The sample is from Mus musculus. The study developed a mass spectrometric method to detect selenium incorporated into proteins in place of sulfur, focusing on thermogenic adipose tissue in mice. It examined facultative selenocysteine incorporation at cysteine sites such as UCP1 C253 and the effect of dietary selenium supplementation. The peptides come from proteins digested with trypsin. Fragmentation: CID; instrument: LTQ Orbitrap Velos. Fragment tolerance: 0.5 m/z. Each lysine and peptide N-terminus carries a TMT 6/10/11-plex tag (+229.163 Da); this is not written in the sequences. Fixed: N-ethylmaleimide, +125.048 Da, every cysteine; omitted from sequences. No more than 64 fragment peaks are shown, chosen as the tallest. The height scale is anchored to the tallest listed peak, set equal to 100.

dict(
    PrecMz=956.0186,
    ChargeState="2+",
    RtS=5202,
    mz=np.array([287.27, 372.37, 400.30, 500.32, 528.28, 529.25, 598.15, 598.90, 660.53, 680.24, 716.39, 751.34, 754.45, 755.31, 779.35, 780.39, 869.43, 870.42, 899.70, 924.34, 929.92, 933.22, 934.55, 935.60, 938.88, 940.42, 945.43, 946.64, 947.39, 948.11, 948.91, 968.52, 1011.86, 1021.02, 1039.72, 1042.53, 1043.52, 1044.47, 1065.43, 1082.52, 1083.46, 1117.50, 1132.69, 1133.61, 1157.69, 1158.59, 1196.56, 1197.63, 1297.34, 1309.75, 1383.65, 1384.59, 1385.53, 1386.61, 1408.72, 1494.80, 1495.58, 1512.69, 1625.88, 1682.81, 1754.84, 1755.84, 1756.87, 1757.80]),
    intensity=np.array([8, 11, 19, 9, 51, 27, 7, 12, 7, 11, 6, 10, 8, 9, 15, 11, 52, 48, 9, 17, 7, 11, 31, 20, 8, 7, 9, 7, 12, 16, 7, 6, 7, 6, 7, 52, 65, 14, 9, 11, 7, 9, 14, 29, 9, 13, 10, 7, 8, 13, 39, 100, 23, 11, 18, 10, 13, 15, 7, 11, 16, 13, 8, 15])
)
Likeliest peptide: GLQPEDVNLLVTCR (99%)
PTMs: only the fixed ones
Error: +4.8 ppm
Share of listed intensity explained: 28%
Bond coverage: 8 of 13
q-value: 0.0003
Residues whose order the peaks leave open: P4-E5, L10-R14
Peak labels: 716.39 y5; 1042.53 y8; 1157.69 y9; 1383.65 y11; 287.27 b1; 400.30 b2; 528.28 b3; 754.45 b5; 869.43 b6; 968.52 b7; 1082.52 b8; 1065.43 b8-NH3; 372.37 a2; 500.32 a3; 940.42 a7; 1083.46 b8 isotope